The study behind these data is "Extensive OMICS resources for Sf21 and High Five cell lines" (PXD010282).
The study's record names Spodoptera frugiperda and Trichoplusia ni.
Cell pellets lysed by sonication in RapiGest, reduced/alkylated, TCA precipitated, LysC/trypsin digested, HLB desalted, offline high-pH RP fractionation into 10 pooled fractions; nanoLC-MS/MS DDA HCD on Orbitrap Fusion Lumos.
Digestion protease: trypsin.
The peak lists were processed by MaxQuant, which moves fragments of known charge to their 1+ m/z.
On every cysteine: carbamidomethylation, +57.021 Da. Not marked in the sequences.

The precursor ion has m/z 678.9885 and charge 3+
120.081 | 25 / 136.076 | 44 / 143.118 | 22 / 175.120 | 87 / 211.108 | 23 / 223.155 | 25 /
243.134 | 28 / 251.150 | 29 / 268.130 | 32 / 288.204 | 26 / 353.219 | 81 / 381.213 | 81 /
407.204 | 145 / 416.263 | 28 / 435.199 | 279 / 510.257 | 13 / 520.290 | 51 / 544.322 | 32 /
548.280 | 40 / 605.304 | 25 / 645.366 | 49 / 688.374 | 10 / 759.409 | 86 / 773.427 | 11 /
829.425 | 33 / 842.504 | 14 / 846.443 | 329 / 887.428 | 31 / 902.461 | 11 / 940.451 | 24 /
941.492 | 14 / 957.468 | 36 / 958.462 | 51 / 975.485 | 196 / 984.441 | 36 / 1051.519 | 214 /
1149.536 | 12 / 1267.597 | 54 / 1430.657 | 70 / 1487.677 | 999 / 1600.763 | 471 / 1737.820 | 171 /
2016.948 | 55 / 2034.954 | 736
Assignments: 175.120 y1 +R; 688.374 y5; 1051.519 y8 +FSE; 1267.597 y10 +TD; 1430.657 y11 +Y; 1487.677 y12 +G; 1600.763 y13 +I; 1737.820 y14 +H; 435.199 b4; 548.280 b5 +I; 605.304 b6 +G; 984.441 b9 +YTD; 887.428 y7-NH3; 407.204 a4; 520.290 a5; 2034.954 parent; 223.155 HI-CO internal; 251.150 HI internal; 120.081 Imm-F; 136.076 Imm-Y
Ranking:
* (pyro)-QSVHIGYTDFSEEEVRR, 99%
PTMs: cyclisation to pyroglutamate on the N-terminus | Monoisotopic mass: 2033.9443 Da | Explained intensity: 73% | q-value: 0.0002 | Measured neutral mass: 2033.944 Da